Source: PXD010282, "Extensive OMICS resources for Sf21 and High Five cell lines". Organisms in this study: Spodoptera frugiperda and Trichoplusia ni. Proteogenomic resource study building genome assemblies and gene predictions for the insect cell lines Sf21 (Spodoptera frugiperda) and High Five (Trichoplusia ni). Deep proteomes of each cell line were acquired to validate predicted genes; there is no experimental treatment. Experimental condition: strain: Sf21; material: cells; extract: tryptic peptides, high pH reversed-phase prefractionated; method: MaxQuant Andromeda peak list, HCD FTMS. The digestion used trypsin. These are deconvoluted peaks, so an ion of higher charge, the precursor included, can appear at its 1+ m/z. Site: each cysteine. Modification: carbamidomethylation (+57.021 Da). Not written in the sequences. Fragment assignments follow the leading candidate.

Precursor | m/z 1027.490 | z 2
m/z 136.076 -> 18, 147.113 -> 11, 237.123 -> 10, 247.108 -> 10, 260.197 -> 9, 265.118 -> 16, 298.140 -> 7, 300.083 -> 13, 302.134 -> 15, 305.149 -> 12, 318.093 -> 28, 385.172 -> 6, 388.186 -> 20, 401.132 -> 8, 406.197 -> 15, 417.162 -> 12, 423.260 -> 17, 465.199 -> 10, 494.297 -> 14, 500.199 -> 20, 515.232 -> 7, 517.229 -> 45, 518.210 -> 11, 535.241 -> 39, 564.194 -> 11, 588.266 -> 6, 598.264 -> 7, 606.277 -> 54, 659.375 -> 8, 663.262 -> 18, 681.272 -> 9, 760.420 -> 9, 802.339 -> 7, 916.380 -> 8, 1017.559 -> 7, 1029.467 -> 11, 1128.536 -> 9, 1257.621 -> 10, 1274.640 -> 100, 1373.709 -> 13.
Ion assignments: y1 = 147.113 | y6 = 659.375 | y7 = 760.420 | y10 = 1017.559 | y12 = 1274.640 | y13 = 1373.709 | b3 = 318.093 | b4 = 417.162 | b5 = 518.210 | b6 = 681.272 | y12-NH3 = 1257.621 | b3-H2O = 300.083 | b5-H2O = 500.199 | b6-H2O = 663.262 | internal TY-CO = 237.123 | internal TY-H2O = 247.108 | internal TY = 265.118 | internal SDV = 302.134 | internal PCSGL = 515.232 | imm. Y = 136.076
Sequences that fit:
1) DSDVTYVPCSGLTGENLVK | confident
Modified residues: only the fixed ones
Share of listed intensity explained: 52%
Source protein: Protein HBS1 (LOC118262497, A0A2H1V2E0)
Precursor neutral mass: 2052.965 Da
Stretches of unproven order: D1-D3, P8-C9, S10-L12, G14-V18